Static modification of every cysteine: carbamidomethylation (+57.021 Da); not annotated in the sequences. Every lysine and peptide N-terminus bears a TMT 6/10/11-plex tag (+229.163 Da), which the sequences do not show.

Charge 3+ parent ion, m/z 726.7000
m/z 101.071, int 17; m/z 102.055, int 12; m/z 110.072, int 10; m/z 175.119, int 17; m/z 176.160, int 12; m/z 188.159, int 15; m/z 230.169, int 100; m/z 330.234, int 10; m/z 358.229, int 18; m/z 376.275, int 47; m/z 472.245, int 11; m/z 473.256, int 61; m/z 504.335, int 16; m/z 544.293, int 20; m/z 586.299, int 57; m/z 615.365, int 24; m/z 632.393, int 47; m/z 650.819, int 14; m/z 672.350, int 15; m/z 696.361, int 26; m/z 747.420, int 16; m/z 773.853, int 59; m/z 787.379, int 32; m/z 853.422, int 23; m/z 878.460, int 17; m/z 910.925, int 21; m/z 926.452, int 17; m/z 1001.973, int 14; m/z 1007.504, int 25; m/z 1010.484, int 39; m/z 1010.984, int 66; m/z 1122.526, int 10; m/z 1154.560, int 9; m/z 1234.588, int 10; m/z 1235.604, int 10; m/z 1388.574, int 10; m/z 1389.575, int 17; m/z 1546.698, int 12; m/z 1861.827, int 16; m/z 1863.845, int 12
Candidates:
1. QDAQDRLDEMDQQK (confident)
Calculated mass: 2177.0788 Da
Precursor mass error: -0.3 ppm
Bond coverage: 13 of 13
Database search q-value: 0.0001
Protein: Epidermal growth factor receptor substrate 15-like 1 (EPS15L1, Q9UBC2)
Observed mass: 2177.078 Da
Residues the ladder does not order: none
Fragment ions:
| m/z | ion |
|---|---|
| 101.071 | immonium Q |
| 102.055 | immonium E |
| 230.169 | intact tag |
| 330.234 | a1 |
| 358.229 | b1 |
| 376.275 | y1 |
| 472.245 | b6++ |
| 473.256 | b2 |
| 504.335 | y2 |
| 544.293 | b3 |
| 586.299 | b8++ |
| 615.365 | y3-NH3 |
| 632.393 | y3 |
| 650.819 | b9++ |
| 672.350 | b4 |
| 696.361 | y9++ |
| 747.420 | y4 |
| 773.853 | b11++ |
| 787.379 | b5 |
| 853.422 | y12++ |
| 878.460 | y5 |
| 926.452 | b6-NH3 |
| 1007.504 | y6 |
| 1122.526 | y7 |
| 1154.560 | b8-NH3 |
| 1235.604 | y8 |
| 1546.698 | b11 |

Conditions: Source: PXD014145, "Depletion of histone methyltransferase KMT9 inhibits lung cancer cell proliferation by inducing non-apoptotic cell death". Source species: Homo sapiens. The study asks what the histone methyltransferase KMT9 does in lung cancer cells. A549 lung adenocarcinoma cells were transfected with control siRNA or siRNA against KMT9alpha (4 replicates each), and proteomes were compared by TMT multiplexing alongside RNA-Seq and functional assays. Sample conditions: strain: A549; material: cells; time: 3 days after transfection; medium: DMEM with 10% fetal calf serum; mixed conditions: siControl and siKMT9alpha knock-down, 4 replicates each. The sample was digested using trypsin. The instrument in this experiment was Q Exactive; ions were fragmented by HCD.